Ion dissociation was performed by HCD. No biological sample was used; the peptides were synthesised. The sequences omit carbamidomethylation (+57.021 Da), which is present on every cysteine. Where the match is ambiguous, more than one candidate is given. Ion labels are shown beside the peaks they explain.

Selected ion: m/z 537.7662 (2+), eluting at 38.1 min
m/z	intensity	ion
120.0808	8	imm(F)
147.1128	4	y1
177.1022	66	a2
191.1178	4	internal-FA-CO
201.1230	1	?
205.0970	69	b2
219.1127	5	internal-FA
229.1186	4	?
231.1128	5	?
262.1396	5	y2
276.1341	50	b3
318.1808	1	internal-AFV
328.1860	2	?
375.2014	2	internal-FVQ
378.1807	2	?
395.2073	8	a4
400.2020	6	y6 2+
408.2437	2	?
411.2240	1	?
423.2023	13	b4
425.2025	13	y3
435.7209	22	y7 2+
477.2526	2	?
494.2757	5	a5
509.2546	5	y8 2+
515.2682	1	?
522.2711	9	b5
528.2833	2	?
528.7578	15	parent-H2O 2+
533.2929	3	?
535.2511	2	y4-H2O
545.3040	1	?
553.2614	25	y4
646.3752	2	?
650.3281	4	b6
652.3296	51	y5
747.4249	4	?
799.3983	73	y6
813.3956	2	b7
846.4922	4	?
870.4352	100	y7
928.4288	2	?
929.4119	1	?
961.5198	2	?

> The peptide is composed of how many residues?
9 amino acid residues.

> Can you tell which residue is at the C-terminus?
Lysine, K.

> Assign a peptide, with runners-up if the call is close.
GFAFVQYDK 99%

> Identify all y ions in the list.
y1, y2, y3, y4, y5, y6, y7 and y8.

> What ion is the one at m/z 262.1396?
m/z 262.1396 is assigned as y2, that is, the last 2 residues (DK), charge 1+.

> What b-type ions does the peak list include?
b2, b3, b4, b5, b6 and b7.